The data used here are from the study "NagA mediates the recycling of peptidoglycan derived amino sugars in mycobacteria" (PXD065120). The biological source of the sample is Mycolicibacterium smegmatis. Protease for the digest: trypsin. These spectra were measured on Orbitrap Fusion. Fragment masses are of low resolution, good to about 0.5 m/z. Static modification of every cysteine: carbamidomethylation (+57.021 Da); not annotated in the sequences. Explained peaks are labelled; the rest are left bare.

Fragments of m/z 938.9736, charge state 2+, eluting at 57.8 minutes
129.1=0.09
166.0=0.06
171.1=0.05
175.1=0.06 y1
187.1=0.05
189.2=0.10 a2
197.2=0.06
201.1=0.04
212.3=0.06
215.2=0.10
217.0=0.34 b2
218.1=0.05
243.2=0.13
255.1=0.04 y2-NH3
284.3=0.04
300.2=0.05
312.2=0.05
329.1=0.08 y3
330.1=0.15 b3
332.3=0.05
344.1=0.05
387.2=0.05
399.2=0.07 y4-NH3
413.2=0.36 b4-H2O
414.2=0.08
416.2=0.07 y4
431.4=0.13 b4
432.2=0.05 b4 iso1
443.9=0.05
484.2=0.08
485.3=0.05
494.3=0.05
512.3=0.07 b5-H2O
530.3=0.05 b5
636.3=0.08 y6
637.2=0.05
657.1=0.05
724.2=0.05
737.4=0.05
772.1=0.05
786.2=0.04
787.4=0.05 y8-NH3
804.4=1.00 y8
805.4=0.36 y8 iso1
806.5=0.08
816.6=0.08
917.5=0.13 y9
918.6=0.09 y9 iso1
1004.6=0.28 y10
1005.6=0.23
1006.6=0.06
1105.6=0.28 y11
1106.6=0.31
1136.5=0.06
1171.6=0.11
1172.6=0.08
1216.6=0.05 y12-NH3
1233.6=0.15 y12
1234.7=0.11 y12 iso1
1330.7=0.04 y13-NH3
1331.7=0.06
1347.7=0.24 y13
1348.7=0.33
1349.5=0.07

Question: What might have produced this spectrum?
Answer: SELTVNQTSLPAGYSGPR (confidence 0.99)